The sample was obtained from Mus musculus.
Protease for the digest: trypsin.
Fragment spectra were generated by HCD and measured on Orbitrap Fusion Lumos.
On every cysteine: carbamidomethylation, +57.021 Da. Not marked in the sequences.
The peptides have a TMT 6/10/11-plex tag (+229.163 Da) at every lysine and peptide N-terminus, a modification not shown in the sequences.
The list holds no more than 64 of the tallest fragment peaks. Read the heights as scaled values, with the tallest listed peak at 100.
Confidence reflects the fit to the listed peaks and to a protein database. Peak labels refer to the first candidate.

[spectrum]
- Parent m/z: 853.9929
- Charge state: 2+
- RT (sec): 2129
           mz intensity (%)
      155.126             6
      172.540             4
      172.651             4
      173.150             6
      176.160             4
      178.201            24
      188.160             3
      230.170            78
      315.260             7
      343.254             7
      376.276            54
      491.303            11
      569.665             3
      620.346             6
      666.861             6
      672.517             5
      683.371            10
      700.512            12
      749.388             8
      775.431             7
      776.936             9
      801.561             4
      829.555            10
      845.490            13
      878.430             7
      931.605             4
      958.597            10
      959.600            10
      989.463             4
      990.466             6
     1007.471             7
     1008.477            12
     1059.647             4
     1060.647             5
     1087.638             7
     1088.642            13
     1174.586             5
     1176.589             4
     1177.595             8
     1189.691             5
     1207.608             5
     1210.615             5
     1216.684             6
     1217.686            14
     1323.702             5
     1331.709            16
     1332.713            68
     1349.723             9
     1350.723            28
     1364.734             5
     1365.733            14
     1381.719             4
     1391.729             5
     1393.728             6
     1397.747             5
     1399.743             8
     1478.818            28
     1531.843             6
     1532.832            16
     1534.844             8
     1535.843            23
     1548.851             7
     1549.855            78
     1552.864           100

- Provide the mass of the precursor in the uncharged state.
  1705.971 Da, i.e. (m/z − 1.00728) × 2.

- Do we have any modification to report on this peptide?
  No, there is none to report.

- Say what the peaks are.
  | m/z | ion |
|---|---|
| 230.17 | cleaved tag |
| 315.26 | a1 |
| 343.25 | b1 |
| 376.28 | y1 |
| 491.30 | y2 |
| 620.35 | y3 |
| 672.52 | a2 |
| 700.51 | b2 |
| 749.39 | y4 |
| 801.56 | a3 |
| 829.56 | b3 |
| 878.43 | y5 |
| 958.60 | b4 |
| 959.60 | b4 13C |
| 989.46 | y6-H2O |
| 1007.47 | y6 |
| 1059.65 | a5 |
| 1060.65 | a5 13C |
| 1087.64 | b5 |
| 1216.68 | b6 |
| 1331.71 | b7 |
| 1364.73 | y7 |

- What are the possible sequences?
  LKEEEEDK (0.99)